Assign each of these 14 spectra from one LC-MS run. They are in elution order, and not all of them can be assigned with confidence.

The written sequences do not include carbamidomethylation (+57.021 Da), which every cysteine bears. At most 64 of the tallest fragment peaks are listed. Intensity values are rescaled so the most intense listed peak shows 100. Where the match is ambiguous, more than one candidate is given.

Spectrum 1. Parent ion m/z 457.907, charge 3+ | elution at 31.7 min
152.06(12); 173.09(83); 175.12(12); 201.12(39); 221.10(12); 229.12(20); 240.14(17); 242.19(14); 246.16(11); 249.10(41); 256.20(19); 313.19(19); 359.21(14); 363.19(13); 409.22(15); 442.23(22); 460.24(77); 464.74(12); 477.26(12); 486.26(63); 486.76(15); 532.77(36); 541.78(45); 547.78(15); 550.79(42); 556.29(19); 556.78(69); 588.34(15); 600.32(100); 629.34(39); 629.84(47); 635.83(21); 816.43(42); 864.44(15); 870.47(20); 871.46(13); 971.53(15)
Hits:
#1 TAVETSHEEKLK (good)
Share of listed intensity explained: 38%
Protein's organism: Ruegeria pomeroyi
Measured neutral mass: 1370.699 Da
What each peak is: 173.09 b2 | 242.19 y2-H2O | 477.26 y8-H2O²⁺ | 486.26 y8²⁺ | 541.78 y9-H2O²⁺ | 550.79 y9²⁺ | 600.32 y10²⁺ | 635.83 y11²⁺ | 870.47 y7 | 971.53 y8

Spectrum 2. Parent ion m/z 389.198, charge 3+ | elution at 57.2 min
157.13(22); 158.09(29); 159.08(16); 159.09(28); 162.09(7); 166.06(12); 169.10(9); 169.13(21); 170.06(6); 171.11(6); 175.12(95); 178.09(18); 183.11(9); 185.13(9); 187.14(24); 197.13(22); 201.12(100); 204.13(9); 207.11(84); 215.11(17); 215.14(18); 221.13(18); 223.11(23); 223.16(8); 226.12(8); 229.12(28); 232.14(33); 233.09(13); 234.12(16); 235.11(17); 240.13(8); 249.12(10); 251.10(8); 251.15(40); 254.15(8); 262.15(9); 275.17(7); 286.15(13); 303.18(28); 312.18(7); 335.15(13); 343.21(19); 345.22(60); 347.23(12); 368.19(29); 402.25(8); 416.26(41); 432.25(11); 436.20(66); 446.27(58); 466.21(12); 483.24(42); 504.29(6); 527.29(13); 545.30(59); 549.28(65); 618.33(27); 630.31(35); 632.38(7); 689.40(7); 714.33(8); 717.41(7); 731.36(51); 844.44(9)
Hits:
#1 YSALTFNGHR (firm)
Share of listed intensity explained: 22%
Protein's organism: Ruegeria pomeroyi
Measured neutral mass: 1164.572 Da
What each peak is: 158.09 y1-NH3 | 175.12 y1 | 223.11 a2 | 233.09 b2-H2O | 251.10 b2 | 312.18 y2 | 466.21 y4-NH3 | 483.24 y4 | 630.31 y5 | 714.33 y6-NH3 | 731.36 y6 | 844.44 y7

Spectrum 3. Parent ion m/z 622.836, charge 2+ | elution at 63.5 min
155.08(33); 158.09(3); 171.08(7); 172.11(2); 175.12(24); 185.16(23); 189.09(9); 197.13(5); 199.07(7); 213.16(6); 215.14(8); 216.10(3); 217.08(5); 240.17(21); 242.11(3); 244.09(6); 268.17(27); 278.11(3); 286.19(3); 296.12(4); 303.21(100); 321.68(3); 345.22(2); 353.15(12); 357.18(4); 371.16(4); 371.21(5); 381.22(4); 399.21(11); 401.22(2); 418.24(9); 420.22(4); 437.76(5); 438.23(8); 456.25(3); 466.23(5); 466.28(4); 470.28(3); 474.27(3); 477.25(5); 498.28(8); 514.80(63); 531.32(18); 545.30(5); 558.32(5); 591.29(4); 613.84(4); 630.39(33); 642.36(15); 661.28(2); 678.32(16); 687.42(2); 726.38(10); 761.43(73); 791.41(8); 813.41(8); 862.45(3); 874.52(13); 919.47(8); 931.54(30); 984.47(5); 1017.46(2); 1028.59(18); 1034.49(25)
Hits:
#1 ESPGIMVIDKR (firm)
Share of listed intensity explained: 69%
Protein's organism: Ruegeria pomeroyi
Measured neutral mass: 1243.657 Da
What each peak is: 155.08 PG internal | 158.09 y1-NH3 | 175.12 y1 | 189.09 a2 | 199.07 b2-H2O | 217.08 b2 | 242.11 SPG internal | 268.17 PGI internal | 286.19 y2-NH3 | 296.12 b3-H2O | 303.21 y2 | 353.15 b4-H2O | 371.16 b4 | 381.22 y6²⁺ | 399.21 PGIM internal | 401.22 y3-NH3 | 418.24 y3 | 437.76 y7²⁺ | 466.23 b5-H2O | 466.28 y8²⁺ | 498.28 PGIMV internal | 514.80 y9²⁺ | 531.32 y4 | 558.32 y10²⁺ | 613.84 prec-H2O²⁺ | 630.39 y5 | 761.43 y6 | 874.52 y7 | 931.54 y8 | 1028.59 y9
Looks chimeric with: LVDGAISNGCLK, 2+, precursor 623.83. Ions: 213.16 b2 | 420.22 y3 | 456.25 b5 | 477.25 y4 | 591.29 y5 | 678.32 y6 | 791.41 y7 | 862.45 y8 | 919.47 y9 | 1034.49 y10

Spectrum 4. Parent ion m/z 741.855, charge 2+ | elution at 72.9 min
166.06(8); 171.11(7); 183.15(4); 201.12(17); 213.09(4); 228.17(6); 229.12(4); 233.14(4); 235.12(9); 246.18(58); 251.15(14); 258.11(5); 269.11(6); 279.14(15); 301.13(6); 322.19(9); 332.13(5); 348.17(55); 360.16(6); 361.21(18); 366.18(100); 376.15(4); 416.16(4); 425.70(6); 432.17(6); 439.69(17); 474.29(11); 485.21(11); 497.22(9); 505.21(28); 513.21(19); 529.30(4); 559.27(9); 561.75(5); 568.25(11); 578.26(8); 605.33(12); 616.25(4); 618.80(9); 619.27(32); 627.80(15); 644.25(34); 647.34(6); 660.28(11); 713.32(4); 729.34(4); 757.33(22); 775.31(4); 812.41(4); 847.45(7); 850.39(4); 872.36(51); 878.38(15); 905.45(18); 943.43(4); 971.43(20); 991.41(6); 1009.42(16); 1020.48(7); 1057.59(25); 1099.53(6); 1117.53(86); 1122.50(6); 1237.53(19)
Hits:
#1 DIHPDYHMIDVK (firm)
Share of listed intensity explained: 76%
Protein's organism: Ruegeria pomeroyi
Measured neutral mass: 1481.695 Da
What each peak is: 201.12 a2 | 213.09 PD internal | 228.17 y2-H2O | 229.12 b2 | 235.12 HP internal | 246.18 y2 | 251.15 IH internal | 269.11 HM internal | 301.13 YH internal | 348.17 b3-H2O | 360.16 MID internal | 361.21 y3 | 366.18 b3 | 376.15 PDY internal | 416.16 DYH internal | 432.17 YHM internal | 439.69 b7²⁺ | 474.29 y4 | 497.22 HMID internal | 505.21 b8²⁺ | 513.21 HPDY internal | 559.27 y9²⁺ | 561.75 b9²⁺ | 578.26 b5 | 605.33 y5 | 618.80 y10-H2O²⁺ | 619.27 b10²⁺ | 627.80 y10²⁺ | 644.25 PDYHM internal | 757.33 PDYHMI internal | 850.39 a7 | 878.38 b7 | 905.45 y7 | 991.41 b8-H2O | 1009.42 b8 | 1020.48 y8 | 1099.53 y9-H2O | 1117.53 y9 | 1122.50 b9 | 1237.53 b10

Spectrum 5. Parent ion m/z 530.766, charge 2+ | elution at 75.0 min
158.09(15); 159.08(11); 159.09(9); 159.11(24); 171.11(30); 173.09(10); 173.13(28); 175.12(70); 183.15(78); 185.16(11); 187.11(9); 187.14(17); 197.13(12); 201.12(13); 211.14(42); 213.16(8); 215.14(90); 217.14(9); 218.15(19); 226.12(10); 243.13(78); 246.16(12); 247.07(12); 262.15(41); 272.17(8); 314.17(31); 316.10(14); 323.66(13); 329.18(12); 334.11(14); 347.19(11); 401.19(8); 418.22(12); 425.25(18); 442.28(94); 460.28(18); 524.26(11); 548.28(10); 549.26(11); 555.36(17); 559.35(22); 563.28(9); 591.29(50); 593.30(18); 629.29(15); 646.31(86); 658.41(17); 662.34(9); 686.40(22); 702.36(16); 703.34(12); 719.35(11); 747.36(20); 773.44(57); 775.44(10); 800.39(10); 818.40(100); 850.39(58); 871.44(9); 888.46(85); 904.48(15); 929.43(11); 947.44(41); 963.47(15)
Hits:
#1 IEATPMGWR (firm)
Share of listed intensity explained: 37%
Protein's organism: Ruegeria pomeroyi
Measured neutral mass: 1059.517 Da
What each peak is: 158.09 y1-NH3 | 159.09 immonium W | 175.12 y1 | 215.14 a2 | 243.13 b2 | 314.17 b3 | 323.66 y5²⁺ | 401.19 y3-NH3 | 418.22 y3 | 549.26 y4 | 629.29 y5-NH3 | 646.31 y5 | 747.36 y6 | 800.39 y7-H2O | 818.40 y7 | 929.43 y8-H2O | 947.44 y8

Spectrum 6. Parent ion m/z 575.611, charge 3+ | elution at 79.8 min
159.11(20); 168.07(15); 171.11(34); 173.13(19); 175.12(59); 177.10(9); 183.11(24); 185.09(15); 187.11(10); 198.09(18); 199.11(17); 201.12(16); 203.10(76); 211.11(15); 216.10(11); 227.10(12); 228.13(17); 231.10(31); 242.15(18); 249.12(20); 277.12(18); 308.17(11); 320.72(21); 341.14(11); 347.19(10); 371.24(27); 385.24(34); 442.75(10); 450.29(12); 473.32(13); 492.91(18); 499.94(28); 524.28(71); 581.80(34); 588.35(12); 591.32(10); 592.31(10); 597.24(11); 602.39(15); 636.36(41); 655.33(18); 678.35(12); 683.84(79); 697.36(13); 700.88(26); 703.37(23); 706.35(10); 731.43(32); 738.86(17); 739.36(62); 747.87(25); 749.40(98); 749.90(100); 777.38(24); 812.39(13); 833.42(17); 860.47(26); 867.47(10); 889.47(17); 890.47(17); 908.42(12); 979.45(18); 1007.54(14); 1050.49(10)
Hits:
#1 TEQGFDYDELRPVR (firm)
Share of listed intensity explained: 38%
Protein's organism: Ruegeria pomeroyi
Measured neutral mass: 1723.811 Da
What each peak is: 175.12 y1 | 203.10 a2 | 231.10 b2 | 320.72 y5²⁺ | 341.14 b3-H2O | 371.24 y3 | 385.24 y6²⁺ | 442.75 y7²⁺ | 524.28 y8²⁺ | 581.80 y9²⁺ | 655.33 y10²⁺ | 683.84 y11²⁺ | 738.86 y12-H2O²⁺ | 739.36 y12-NH3²⁺ | 747.87 y12²⁺ | 812.39 y13²⁺ | 867.47 y7-NH3

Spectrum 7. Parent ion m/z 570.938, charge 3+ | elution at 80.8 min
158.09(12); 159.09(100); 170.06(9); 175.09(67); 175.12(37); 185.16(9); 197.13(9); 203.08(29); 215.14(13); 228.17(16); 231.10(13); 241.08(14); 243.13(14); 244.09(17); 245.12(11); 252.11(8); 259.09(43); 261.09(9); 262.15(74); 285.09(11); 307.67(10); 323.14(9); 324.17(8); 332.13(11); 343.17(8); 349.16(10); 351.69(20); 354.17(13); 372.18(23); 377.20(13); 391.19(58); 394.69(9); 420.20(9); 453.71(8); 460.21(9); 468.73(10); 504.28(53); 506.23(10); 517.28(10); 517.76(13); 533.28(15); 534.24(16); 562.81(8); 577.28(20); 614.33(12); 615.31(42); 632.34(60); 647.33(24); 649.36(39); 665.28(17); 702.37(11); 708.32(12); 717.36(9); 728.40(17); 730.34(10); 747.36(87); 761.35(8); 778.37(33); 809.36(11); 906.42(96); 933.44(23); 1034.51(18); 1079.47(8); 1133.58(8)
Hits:
#1 LPNHANMWDQIESR (firm)
Share of listed intensity explained: 55%
Protein's organism: Ruegeria pomeroyi
Measured neutral mass: 1709.792 Da
What each peak is: 158.09 y1-NH3 | 159.09 immonium W | 175.12 y1 | 215.14 IE-CO internal | 243.13 IE internal | 244.09 DQ internal | 245.12 y2-NH3 | 252.11 NH internal | 262.15 y2 | 307.67 y5-H2O²⁺ | 323.14 NHA internal | 324.17 b6²⁺ | 349.16 PNH internal | 391.19 y3 | 420.20 PNHA internal | 504.28 y4 | 533.28 b5 | 534.24 PNHAN internal | 614.33 y5-H2O | 615.31 y5-NH3 | 632.34 y5 | 647.33 b6 | 665.28 PNHANM internal | 730.34 y6-NH3 | 747.36 y6 | 778.37 b7 | 933.44 y7 | 1079.47 b9
Looks chimeric with: AMEEIVKPTMAEMAR, 3+, precursor 569.61. Ions: 203.08 b2 | 332.13 b3 | 377.20 y3 | 577.28 y5 | 708.32 y6 | 809.36 y7 | 906.42 y8 | 1034.51 y9 | 1133.58 y10

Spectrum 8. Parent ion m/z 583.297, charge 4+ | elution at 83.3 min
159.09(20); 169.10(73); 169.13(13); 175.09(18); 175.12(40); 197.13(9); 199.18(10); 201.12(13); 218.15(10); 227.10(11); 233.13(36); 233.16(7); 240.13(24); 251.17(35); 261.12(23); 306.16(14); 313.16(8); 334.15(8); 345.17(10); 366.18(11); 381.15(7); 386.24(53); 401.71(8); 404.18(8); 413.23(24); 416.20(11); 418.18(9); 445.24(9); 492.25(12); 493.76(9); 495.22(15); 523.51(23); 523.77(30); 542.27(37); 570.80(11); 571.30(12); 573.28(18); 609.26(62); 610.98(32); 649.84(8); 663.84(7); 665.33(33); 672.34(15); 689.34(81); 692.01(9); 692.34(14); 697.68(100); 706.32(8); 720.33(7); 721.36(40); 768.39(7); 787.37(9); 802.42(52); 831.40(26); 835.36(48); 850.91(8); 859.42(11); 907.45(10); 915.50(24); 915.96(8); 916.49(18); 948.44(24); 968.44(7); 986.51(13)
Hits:
#1 APAPYLSQAQREELCDLGRR (good)
Share of listed intensity explained: 37%
Protein's organism: Ruegeria pomeroyi
Measured neutral mass: 2329.159 Da
What each peak is: 169.10 b2 | 175.12 y1 | 240.13 b3 | 251.17 y4²⁺ | 445.24 y7²⁺ | 492.25 YLSQ internal | 523.51 y17⁴⁺ | 523.77 y17⁴⁺ 13C | 573.28 y14³⁺ | 610.98 y15³⁺ | 665.33 y16³⁺ | 697.68 y17³⁺ | 721.36 b13²⁺ | 850.91 y14-NH3²⁺ | 859.42 y14²⁺ | 907.45 y15-NH3²⁺ | 915.96 y15²⁺
Looks chimeric with: DIHENPEILFETHR, 3+, precursor 583.96. Ions: 366.18 b3 | 413.23 y3 | 495.22 b4 | 542.27 y4 | 609.26 b5 | 689.34 y5 | 706.32 b6 | 802.42 y6 | 835.36 b7 | 915.50 y7 | 948.44 b8

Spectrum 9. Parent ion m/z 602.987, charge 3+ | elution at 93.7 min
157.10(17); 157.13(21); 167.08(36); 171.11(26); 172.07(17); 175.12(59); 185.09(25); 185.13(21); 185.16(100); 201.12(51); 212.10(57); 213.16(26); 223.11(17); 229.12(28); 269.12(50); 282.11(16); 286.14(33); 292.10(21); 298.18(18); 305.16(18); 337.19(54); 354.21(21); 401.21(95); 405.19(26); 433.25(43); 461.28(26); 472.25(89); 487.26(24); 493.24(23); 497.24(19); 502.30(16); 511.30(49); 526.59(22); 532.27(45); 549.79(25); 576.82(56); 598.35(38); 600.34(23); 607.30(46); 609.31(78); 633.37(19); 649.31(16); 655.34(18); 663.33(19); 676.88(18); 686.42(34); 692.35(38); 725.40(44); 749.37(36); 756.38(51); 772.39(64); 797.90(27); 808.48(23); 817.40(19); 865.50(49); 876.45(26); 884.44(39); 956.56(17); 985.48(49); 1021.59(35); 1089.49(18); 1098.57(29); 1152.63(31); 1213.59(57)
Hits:
#1 LVPNGIDLTQFHAPER (firm)
Share of listed intensity explained: 54%
Protein's organism: Ruegeria pomeroyi
Measured neutral mass: 1805.939 Da
What each peak is: 171.11 GI internal | 172.07 NG internal | 175.12 y1 | 185.16 a2 | 201.12 ID-CO internal | 212.10 PN internal | 213.16 b2 | 229.12 ID internal | 269.12 PNG internal | 286.14 GID internal | 305.16 y5²⁺ | 401.21 y3 | 472.25 y4 | 493.24 y8²⁺ | 497.24 PNGID internal | 532.27 y14³⁺ | 549.79 y9²⁺ | 607.30 y10²⁺ | 609.31 y5 | 692.35 y12²⁺ | 749.37 y13²⁺ | 756.38 y6 | 797.90 y14²⁺ | 884.44 y7 | 985.48 y8 | 1098.57 y9 | 1213.59 y10
Looks chimeric with: IASYATAGLDPSIMGVGPIHASRK, 4+, precursor 603.82. Ions: 185.13 b2 | 461.28 y4 | 865.50 y8 | 1021.59 y10 | 1152.63 y11

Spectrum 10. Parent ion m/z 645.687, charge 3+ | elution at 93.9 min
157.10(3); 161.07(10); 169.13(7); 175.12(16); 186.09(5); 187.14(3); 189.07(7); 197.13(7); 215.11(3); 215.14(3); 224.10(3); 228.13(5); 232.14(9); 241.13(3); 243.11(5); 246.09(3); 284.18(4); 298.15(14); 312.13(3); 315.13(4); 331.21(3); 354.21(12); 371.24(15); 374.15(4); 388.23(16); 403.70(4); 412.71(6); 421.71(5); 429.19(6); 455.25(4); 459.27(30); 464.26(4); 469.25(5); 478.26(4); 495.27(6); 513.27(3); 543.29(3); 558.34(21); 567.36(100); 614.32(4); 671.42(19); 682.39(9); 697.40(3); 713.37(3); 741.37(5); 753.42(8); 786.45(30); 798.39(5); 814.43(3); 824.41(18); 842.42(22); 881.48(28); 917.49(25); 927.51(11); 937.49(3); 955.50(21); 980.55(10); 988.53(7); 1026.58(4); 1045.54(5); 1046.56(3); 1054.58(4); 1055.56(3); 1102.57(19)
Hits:
#1 EGGRLPMTIVGAADPVPVR (firm)
Share of listed intensity explained: 55%
Protein's organism: Ruegeria pomeroyi
Measured neutral mass: 1934.039 Da
What each peak is: 157.10 VG internal | 169.13 PV-CO internal | 175.12 y1 | 187.14 TI-CO internal | 197.13 PV internal | 215.14 TI internal | 228.13 VGA internal | 284.18 y5²⁺ | 315.13 GAAD internal | 354.21 y3-NH3 | 371.24 y3 | 412.71 b8-H2O²⁺ | 421.71 b8²⁺ | 469.25 b9-H2O²⁺ | 478.26 b9²⁺ | 495.27 b5-H2O | 513.27 b5 | 567.36 y5 | 682.39 y6 | 713.37 a7 | 741.37 b7 | 753.42 y7 | 824.41 b8-H2O | 842.42 b8 | 881.48 y9 | 927.51 a9 | 937.49 b9-H2O | 955.50 b9 | 980.55 y10 | 1026.58 a10 | 1054.58 b10
Looks chimeric with: GMGGAMDLVAGVGR, 2+, precursor 645.82. Ions: 189.07 b2 | 232.14 y2 | 246.09 b3 | 331.21 y3 | 374.15 b5 | 388.23 y4 | 459.27 y5 | 558.34 y6 | 671.42 y7 | 786.45 y8 | 917.49 y9 | 988.53 y10 | 1045.54 y11 | 1102.57 y12

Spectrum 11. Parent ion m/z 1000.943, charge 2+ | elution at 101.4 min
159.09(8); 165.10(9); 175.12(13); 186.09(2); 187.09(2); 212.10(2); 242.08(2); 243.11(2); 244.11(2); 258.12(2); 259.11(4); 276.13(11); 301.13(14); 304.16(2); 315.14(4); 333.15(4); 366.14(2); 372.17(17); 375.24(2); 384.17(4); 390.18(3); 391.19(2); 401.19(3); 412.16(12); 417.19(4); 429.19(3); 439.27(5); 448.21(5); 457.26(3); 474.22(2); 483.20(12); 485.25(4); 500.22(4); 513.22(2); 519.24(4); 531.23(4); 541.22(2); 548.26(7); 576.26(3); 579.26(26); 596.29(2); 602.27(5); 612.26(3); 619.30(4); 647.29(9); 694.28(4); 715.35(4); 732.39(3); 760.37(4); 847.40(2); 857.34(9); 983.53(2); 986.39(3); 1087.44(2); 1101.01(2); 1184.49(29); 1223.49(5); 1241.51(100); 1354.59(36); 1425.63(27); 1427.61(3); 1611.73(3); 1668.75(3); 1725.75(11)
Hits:
#1 FQGGWAIGPTEYDMGSER (firm)
Share of listed intensity explained: 78%
Protein's organism: Ruegeria pomeroyi
Measured neutral mass: 1999.871 Da
What each peak is: 159.09 immonium W | 175.12 y1 | 186.09 QG internal | 243.11 QGG internal | 244.11 GW internal | 258.12 b2-H2O | 259.11 b2-NH3 | 276.13 b2 | 301.13 GGW internal | 304.16 y2 | 315.14 b3-H2O | 333.15 b3 | 372.17 b4-H2O | 390.18 b4 | 391.19 y3 | 429.19 QGGW internal | 448.21 y4 | 548.26 a5 | 576.26 b5 | 579.26 y5 | 612.26 y11-H2O²⁺ | 619.30 a6 | 647.29 b6 | 694.28 y6 | 760.37 b7 | 857.34 y7 | 986.39 y8 | 1087.44 y9 | 1184.49 y10 | 1223.49 y11-H2O | 1241.51 y11 | 1354.59 y12 | 1425.63 y13 | 1725.75 y16

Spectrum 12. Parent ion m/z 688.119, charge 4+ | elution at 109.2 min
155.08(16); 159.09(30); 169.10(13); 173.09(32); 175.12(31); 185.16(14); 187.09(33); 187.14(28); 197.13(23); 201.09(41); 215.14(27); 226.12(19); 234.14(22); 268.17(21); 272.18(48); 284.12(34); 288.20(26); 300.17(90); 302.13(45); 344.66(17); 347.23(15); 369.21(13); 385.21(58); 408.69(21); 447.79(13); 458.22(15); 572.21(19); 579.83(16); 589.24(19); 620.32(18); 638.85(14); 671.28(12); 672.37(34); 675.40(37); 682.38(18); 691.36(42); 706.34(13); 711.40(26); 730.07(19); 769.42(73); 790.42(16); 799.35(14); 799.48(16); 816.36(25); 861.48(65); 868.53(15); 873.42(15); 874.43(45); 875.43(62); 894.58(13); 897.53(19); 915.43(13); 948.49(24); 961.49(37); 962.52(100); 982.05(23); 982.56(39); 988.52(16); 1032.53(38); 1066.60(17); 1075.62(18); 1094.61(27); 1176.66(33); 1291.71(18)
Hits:
#1 LWMMGPAGEVIRPSVIDKPPSAELR (good)
Share of listed intensity explained: 29%
Protein's organism: Ruegeria pomeroyi
Measured neutral mass: 2748.447 Da
What each peak is: 159.09 immonium W | 175.12 y1 | 226.12 GPA internal | 272.18 a2 | 288.20 y2 | 300.17 b2 | 385.21 y7²⁺ | 672.37 y6 | 730.07 y21³⁺ | 769.42 y7 | 982.05 y18²⁺ | 982.56 y18²⁺ 13C | 1094.61 y21²⁺
Looks chimeric with: QQSNMVQVIAGNVATAEATK, 3+, precursor 687.35. Ions: 589.24 b5 | 620.32 y6 | 691.36 y7 | 816.36 b7 | 961.49 y10 | 1032.53 y11

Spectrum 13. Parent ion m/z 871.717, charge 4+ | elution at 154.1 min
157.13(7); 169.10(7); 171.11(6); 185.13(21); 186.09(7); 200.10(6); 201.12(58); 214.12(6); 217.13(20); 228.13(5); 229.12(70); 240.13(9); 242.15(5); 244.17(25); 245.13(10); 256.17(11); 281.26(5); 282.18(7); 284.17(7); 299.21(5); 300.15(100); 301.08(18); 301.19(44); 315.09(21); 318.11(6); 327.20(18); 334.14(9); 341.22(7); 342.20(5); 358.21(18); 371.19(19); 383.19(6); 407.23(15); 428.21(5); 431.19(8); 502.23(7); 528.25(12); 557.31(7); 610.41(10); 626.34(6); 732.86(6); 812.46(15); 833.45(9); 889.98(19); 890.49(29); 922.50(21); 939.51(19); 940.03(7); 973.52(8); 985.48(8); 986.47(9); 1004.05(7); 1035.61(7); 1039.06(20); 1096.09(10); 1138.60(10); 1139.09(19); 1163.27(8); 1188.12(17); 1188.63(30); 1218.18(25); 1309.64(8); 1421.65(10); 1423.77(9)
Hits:
#1 DLAALGGILDAVVSDGANTFNGLEFGVKEPKPLR (tentative)
Measured neutral mass: 3482.839 Da
What each peak is: 201.12 a2 | 228.13 LGG internal | 229.12 b2 | 242.15 ALG internal | 256.17 LAA internal | 300.15 b3 | 334.14 EFG internal | 341.22 LGGI internal | 342.20 ILD internal | 371.19 b4 | 610.41 y5 | 939.51 b10 | 973.52 y17²⁺ | 1138.60 y21²⁺ | 1188.12 y22²⁺ | 1188.63 y22²⁺ 13C

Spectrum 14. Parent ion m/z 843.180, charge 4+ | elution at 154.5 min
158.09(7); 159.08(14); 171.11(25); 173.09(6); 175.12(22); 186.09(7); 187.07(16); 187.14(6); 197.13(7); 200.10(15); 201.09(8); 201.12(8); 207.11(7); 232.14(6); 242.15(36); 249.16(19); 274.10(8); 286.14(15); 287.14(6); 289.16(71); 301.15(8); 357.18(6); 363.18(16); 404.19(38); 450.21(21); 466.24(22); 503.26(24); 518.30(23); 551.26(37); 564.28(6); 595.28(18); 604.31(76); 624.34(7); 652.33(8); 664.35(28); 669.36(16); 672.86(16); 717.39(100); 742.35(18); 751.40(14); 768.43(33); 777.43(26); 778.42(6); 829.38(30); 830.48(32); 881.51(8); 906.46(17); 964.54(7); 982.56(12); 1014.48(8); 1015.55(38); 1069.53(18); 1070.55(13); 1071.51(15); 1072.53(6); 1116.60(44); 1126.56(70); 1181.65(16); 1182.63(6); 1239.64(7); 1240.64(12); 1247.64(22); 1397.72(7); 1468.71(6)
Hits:
#1 VAAANELVLTAQYLASDASSFMTGQILTVDGGR (firm)
Share of listed intensity explained: 59%
Protein's organism: Ruegeria pomeroyi
Measured neutral mass: 3368.691 Da
What each peak is: 158.09 y1-NH3 | 159.08 AS internal | 171.11 b2 | 173.09 TA internal | 175.12 y1 | 186.09 AN internal | 187.07 DA internal | 200.10 AQ internal | 201.12 TV internal | 232.14 y2 | 242.15 b3 | 274.10 ASD internal | 287.14 TGQ internal | 289.16 y3 | 301.15 TAQ internal | 357.18 NEL internal | 404.19 y4 | 503.26 y5 | 604.31 y6 | 652.33 b7-NH3 | 669.36 b7 | 717.39 y7 | 751.40 b8-NH3 | 768.43 b8 | 830.48 y8 | 881.51 b9 | 964.54 b10-H2O | 982.56 b10 | 1015.55 y10 | 1116.60 y11 | 1181.65 b12 | 1247.64 y12
Looks chimeric with: LQTVDDLAEAAGTIGYEILTSMGR, 3+, precursor 842.09. Ions: 363.18 y3 | 450.21 y4 | 551.26 y5 | 664.35 y6 | 777.43 y7 | 1069.53 y9 | 1126.56 y10 | 1239.64 y11

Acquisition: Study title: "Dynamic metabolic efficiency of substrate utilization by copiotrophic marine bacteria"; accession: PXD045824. The study's record names Alteromonas macleodii and Ruegeria pomeroyi DSS-3. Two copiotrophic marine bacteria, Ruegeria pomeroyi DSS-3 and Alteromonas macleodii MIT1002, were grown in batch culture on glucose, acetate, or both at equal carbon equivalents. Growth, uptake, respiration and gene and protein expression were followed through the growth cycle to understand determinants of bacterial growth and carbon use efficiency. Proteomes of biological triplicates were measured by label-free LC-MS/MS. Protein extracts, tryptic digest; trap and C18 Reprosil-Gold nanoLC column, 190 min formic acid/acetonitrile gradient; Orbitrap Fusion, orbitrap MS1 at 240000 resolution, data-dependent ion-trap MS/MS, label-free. Conditions of this sample: strain: DSS-3; material: cells; medium: acetate. The peptides come from proteins digested with trypsin. Measurements were performed with Orbitrap Fusion as the instrument.